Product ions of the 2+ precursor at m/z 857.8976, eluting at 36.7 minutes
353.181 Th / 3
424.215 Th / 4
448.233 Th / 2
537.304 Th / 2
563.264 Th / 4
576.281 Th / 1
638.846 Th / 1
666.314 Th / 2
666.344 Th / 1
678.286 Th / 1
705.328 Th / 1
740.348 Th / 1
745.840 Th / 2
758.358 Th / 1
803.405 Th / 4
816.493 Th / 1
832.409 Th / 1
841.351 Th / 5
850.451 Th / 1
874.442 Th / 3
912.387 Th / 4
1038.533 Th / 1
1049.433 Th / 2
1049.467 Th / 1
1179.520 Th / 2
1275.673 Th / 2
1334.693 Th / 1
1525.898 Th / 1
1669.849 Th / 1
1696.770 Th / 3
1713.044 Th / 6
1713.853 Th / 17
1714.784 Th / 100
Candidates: {"(-17.03)-QIQALEHAYDDLC(+57.02)R": "99%"}
Modified residues: cyclisation to pyroglutamate on the N-terminus and carbamidomethylation on C13 | Molecular formula: C73H111N21O25S | Monoisotopic mass: 1713.7781 Da | Matched intensity: 74%
Explained peaks:
353.181 Th / 3 = b_3
424.215 Th / 4 = b_4
448.233 Th / 2 = y_3
537.304 Th / 2 = b_5
563.264 Th / 4 = y_4
576.281 Th / 1 = none
638.846 Th / 1 = none
666.314 Th / 2 = none
666.344 Th / 1 = b_6
678.286 Th / 1 = y_5
705.328 Th / 1 = none
740.348 Th / 1 = none
745.840 Th / 2 = y_12^2+
758.358 Th / 1 = none
803.405 Th / 4 = b_7
816.493 Th / 1 = none
832.409 Th / 1 = none
841.351 Th / 5 = y_6
850.451 Th / 1 = none
874.442 Th / 3 = b_8
912.387 Th / 4 = y_7
1038.533 Th / 1 = none
1049.433 Th / 2 = y_8
1049.467 Th / 1 = none
1179.520 Th / 2 = none
1275.673 Th / 2 = none
1334.693 Th / 1 = none
1525.898 Th / 1 = none
1669.849 Th / 1 = none
1696.770 Th / 3 = none
1713.044 Th / 6 = none
1713.853 Th / 17 = none
1714.784 Th / 100 = precursor

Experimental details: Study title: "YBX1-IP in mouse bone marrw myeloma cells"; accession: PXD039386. organism=Mus musculus. The sample: material: bone marrow myeloma cells; treatment: immunoprecipitation with anti-YBX1 antibody; extract: YBX1 immunoprecipitate, in-gel trypsin digest. Proteolysis was carried out with trypsin. Mass spectrometer Q Exactive HF, fragmentation CID.